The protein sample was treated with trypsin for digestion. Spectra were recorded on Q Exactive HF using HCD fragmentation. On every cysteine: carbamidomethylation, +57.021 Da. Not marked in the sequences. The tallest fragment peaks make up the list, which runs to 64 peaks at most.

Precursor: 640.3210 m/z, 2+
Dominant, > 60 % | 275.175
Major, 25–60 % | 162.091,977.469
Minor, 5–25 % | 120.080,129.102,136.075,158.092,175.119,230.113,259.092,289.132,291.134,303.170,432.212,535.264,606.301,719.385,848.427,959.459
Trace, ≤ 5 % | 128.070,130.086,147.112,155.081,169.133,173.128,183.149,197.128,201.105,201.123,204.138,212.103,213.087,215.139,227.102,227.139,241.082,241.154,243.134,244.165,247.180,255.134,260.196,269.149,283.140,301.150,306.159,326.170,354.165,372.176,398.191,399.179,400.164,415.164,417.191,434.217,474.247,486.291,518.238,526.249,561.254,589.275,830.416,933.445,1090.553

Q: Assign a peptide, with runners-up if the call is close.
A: (+26)-YLEEIATQMR (0.85)

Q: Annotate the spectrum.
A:
175.119  y(1)
306.159  y(2)
434.217  y(3)
535.264  y(4)
606.301  y(5)
719.385  y(6)
848.427  y(7)
977.469  y(8)
1090.553  y(9)
303.170  b(2)
432.212  b(3)
561.254  b(4)
158.092  y(1)-NH3
289.132  y(2)-NH3
417.191  y(3)-NH3
518.238  y(4)-NH3
589.275  y(5)-NH3
830.416  y(7)-H2O
959.459  y(8)-H2O
162.091  a(1)
275.175  a(2)
212.103  internal TQ-H2O
215.139  internal LE-CO
230.113  internal TQ
241.082  internal EE-H2O
243.134  internal LE
259.092  internal EE
283.140  internal ATQ-H2O
301.150  internal ATQ
354.165  internal LEE-H2O
372.176  internal LEE
136.075  immonium Y

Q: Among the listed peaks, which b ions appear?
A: b2, b3 and b4.

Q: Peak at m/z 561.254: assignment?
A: The annotation at m/z 561.254 is b(4), which stands for the first 4 residues (YLEE), charge 1+.

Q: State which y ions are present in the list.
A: y1, y2, y3, y4, y5, y6, y7, y8 and y9.

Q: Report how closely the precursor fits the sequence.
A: By calculation the m/z is 640.3212, which means an error of -0.3 ppm.